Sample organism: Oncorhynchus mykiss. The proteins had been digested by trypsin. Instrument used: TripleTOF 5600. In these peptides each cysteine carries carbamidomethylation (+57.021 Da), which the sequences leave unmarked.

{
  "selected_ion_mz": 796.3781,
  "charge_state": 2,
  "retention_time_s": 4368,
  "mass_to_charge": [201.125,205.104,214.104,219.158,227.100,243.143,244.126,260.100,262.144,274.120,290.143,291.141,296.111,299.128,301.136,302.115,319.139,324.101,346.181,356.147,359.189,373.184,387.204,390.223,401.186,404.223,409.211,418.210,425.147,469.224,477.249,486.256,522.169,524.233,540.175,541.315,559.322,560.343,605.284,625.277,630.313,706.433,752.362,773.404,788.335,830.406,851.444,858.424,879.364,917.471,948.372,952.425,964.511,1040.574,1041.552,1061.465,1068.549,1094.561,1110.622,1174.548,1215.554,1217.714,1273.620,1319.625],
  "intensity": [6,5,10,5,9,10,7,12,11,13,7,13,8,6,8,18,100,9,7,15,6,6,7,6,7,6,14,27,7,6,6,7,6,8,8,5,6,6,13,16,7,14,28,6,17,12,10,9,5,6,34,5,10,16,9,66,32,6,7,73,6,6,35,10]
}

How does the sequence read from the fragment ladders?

The precursor m/z of 796.3781 at charge 2+ translates to a neutral mass of 1590.742 Da.

y ions, from the C-terminus, starting at water plus a proton (19.018):
y2 262.144: +243.126 = a gap (could be D + K, or R + S, in either order)
y3 409.211: +147.067 = F
y4 524.233: +115.022 = D
y5 625.277: +101.044 = T
y6 788.335: +163.058 = Y
y7 948.372: +160.037 = C(+57.02)
y8 1061.465: +113.093 = L/I
y9 1174.548: +113.083 = L/I
y10 1273.620: +99.072 = V
MH+ - last y ion: 318.13 = residues not identified by this step

Beginning at a proton (1.007), read the b ions from the N-terminus:
b? 319.139: +318.132 = residues not identified by this step
b? 418.210: +99.071 = V

The steps fix [318.132 Da]VLLCYTDF[243.126 Da], where a mass stands for residues that they leave open. L is written for L/I.

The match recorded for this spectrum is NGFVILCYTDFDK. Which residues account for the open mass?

NGF weighs 318.133, for the gap of 318.132.
DK weighs 243.122, for the gap of 243.126.
Calculated mass 1590.739 Da; observed 1590.742 Da.

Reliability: 99%
Marked peaks: 244.13 [y(2)-H2O+] | 262.14 [y(2)+] | 274.12 [int(LC)] | 291.14 [a(3)+] | 302.12 [b(3)-NH3+] | 319.14 [b(3)+] | 324.10 [int(CY)] | 387.20 [int(ILC)] | 401.19 [b(4)-NH3+] | 409.21 [y(3)+] | 418.21 [b(4)+] | 425.15 [int(CYT)] | 524.23 [y(4)+] | 540.18 [int(CYTD)] | 625.28 [y(5)+] | 788.34 [y(6)+] | 948.37 [y(7)+] | 1061.47 [y(8)+] | 1174.55 [y(9)+] | 1273.62 [y(10)+]